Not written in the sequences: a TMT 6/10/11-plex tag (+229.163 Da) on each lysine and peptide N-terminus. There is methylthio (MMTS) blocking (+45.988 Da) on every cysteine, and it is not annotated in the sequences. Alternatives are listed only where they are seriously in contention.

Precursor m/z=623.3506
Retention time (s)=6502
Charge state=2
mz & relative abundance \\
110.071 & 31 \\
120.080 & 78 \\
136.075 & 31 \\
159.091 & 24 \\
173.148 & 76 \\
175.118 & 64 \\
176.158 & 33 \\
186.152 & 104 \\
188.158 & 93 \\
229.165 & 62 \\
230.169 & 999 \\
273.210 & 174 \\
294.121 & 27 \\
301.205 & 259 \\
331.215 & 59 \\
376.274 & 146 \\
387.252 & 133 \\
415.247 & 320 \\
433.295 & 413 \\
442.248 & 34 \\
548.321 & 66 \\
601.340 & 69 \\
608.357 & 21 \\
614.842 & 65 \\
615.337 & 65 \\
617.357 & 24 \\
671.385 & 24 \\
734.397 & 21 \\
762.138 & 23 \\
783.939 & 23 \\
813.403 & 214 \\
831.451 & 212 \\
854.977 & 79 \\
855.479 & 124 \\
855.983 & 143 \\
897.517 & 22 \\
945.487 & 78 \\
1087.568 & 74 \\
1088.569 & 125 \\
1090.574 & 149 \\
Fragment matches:
* 376.274 = y1+
* 433.295 = y2+
* 548.321 = y3+
* 734.397 = y4+
* 831.451 = y5+
* 945.487 = y6+
* 301.205 = b1+
* 415.247 = b2+
* 813.403 = b5+
* 273.210 = a1+
* 387.252 = a2+
* 614.842 = precursor-NH3++
* 159.091 = immonium W
* 230.169 = cleaved tag
Suggested sequence: ANPWDGK
How sure: firm
Mods: only the fixed ones; Precursor mass error: -4.2 ppm; Intensity explained: 65%; Bond coverage: 6 of 6; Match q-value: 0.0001; From protein: Aflatoxin B1 aldehyde reductase member 2 (Akr7a2, Q8CG45); Neutral mass: 1244.687 Da

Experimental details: Species in the dataset: Mus musculus and Rattus norvegicus. Digestion of the proteins employed trypsin. Spectra from Q Exactive HF.